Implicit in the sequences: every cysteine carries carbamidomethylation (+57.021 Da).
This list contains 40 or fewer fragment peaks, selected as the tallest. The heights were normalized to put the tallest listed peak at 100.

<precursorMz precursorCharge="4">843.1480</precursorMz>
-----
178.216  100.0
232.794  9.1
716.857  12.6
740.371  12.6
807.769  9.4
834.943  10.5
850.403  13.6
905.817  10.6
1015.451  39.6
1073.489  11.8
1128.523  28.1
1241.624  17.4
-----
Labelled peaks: 1015.451 (y9+), 1128.523 (y10+), 1241.624 (y11+), 850.403 (y15++)
Matches:
1. EK[GG]LGTPDEQLEMANCQAVILSVEDDTGHR | 0.60
2. something else | 0.40
Neutral mass: 3368.563 Da

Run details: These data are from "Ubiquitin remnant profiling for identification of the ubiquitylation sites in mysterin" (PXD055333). The sample was prepared from Homo sapiens. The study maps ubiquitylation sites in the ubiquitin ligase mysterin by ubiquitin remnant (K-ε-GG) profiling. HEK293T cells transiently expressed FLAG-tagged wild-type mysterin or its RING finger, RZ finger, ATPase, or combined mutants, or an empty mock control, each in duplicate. Digestion of the proteins employed trypsin. How were the spectra acquired? On Orbitrap Fusion Lumos, using HCD.